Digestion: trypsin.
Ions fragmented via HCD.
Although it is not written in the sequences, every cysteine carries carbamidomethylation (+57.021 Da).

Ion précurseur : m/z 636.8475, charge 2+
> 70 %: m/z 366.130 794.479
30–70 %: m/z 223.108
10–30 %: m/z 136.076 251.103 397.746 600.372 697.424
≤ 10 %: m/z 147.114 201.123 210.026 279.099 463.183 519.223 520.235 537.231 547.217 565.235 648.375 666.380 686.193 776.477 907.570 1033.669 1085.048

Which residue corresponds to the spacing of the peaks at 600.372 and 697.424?
The difference is 97.052, which corresponds to proline (P), residue mass 97.053.

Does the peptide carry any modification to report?
No modifications to list.

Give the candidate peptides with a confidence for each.
SYDIPPPKLDK
Match confidence: 0.99

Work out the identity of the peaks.
y1 = 147.11, y5 = 600.37, y6 = 697.42, y7 = 794.48, y7^2 = 397.75, y8 = 907.57, b2 = 251.10, b3 = 366.13, y7-H2O = 776.48, a2 = 223.11, internal YD = 279.10, internal PPPKLD = 648.38, immonium Y = 136.08

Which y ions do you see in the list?
y1, y5, y6, y7 and y8.